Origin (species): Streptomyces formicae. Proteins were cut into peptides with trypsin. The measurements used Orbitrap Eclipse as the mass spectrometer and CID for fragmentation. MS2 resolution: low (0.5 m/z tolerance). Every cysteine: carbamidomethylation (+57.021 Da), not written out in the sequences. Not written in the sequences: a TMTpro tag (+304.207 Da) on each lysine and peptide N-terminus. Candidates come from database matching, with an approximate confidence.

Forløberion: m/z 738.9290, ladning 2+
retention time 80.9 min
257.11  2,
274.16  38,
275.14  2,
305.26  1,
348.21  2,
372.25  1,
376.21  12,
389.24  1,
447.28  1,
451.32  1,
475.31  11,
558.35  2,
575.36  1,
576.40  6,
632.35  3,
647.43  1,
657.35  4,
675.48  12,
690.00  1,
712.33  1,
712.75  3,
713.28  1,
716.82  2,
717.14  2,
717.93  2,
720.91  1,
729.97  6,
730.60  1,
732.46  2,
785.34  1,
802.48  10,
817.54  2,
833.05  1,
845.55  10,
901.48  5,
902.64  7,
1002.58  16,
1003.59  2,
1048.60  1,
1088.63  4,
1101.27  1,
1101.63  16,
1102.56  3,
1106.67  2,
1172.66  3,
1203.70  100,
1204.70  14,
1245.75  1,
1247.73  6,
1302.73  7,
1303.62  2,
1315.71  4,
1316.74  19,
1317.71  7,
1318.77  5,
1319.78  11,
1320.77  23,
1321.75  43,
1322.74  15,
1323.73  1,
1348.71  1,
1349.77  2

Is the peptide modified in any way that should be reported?
No, nothing to report.

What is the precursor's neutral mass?
It comes to 1475.843 Da, via (m/z − 1.00728) × 2.

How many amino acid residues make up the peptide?
11 residues long.

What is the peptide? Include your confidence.
1. AVTVGLGWDVR (confidence 0.99)

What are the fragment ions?
mz,ion
274.16,y_2
389.24,y_3
575.36,y_4
632.35,y_5
802.48,y_7
901.48,y_8
1002.58,y_9
1101.63,y_10
376.21,b_1
475.31,b_2
576.40,b_3
675.48,b_4
732.46,b_5
845.55,b_6
902.64,b_7
1088.63,b_8
1203.70,b_9
1302.73,b_10
657.35,b_4-H2O
348.21,a_1
729.97,precursor-H2O++
1003.59,y_9 isotope
1102.56,y_10 isotope
1204.70,b_9 isotope
1303.62,b_10 isotope

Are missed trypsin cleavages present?
No, none.

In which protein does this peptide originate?
TerD family protein (J4032_34510, A0ABY3WTD3), residues 22 to 32; it is shared, with other genes numbering 2.

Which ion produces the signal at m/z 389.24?
m/z 389.24 is identified as y_3, representing the last 3 residues (DVR), charge 1+.